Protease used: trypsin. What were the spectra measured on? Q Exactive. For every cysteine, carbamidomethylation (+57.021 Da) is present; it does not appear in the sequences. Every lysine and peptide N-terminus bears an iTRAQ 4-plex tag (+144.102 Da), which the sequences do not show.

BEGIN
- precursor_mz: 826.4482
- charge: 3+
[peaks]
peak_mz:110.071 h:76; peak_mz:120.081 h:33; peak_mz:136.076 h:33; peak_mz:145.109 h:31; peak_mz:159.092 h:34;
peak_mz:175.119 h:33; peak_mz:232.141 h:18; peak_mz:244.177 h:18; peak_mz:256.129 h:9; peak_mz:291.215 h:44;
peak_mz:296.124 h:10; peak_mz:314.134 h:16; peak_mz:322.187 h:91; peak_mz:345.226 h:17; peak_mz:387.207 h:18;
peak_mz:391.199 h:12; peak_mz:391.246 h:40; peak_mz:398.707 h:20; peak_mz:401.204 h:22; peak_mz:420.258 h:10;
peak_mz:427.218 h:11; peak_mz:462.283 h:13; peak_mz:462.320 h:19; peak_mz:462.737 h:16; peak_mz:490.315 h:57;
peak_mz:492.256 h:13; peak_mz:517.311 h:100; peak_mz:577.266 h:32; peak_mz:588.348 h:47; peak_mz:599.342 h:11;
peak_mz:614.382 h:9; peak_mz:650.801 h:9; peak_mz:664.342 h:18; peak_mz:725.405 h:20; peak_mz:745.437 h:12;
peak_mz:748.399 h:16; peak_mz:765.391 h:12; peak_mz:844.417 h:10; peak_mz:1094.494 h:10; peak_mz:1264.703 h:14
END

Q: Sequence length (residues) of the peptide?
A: Length: 20 residues.

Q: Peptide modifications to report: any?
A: No, there is none to report.

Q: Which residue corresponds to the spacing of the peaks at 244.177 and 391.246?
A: The gap equals 147.069 and corresponds to phenylalanine (F), which has a residue mass of 147.068.

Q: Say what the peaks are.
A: 291.215 [y1 +K], 420.258 [y2 +E], 517.311 [y3 +P], 588.348 [y4 +A], 725.405 [y5 +H], 1264.703 [y10], 244.177 [b1 +V], 391.246 [b2 +F], 490.315 [b3 +V], 745.437 [b6 +PTG], 462.320 [a3], 256.129 [PTG internal], 296.124 [PSE-H2O internal], 314.134 [PSE internal], 322.187 [LHA internal], 427.218 [PSEI internal], 577.266 [PTGYSA internal], 110.071 [Imm-H], 120.081 [Imm-F], 136.076 [Imm-Y], 145.109 [whole tag]

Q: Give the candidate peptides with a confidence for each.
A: {"VFVPTGYSAFPSEILHAPEK": "very high"}